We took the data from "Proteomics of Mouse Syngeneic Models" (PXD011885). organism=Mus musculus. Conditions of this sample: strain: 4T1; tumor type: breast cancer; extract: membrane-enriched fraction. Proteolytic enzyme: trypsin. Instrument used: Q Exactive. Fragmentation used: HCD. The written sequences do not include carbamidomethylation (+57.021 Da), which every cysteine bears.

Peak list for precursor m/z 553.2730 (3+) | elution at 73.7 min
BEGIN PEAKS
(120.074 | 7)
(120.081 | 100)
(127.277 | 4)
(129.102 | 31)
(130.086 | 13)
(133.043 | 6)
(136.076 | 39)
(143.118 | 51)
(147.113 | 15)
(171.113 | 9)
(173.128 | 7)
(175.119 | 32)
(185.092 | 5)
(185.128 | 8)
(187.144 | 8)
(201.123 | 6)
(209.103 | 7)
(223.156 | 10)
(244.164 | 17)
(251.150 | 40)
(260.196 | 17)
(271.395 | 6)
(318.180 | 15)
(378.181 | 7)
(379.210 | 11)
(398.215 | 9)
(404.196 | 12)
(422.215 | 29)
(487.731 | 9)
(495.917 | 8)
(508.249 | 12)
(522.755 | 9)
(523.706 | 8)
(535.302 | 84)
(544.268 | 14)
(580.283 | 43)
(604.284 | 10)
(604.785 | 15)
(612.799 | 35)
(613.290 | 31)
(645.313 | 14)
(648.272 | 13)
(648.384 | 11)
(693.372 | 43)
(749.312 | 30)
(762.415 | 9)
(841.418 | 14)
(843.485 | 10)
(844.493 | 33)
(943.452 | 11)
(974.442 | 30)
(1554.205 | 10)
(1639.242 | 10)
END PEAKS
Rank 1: HAAAALINFTEDCPK (confidence 99%)
PTMs: only the fixed ones
Molecular formula: C72H112N20O23S
Cleavages seen: 10 of 14
Observed mass: 1656.797 Da
Termini: one end was not made by the enzyme
Order not shown by the fragments: H1-A2, E11-D12
Annotation:
imm(F): 120.081
y1-H2O: 129.102
y1-NH3: 130.086
imm(C(cam)): 133.043
y1: 147.113
b2: 209.103
y2: 244.164
y3: 404.196
b5: 422.215
b6: 535.302
y11-H2O^2: 645.313
y5: 648.272
b7: 648.384
y6: 749.312
b8: 762.415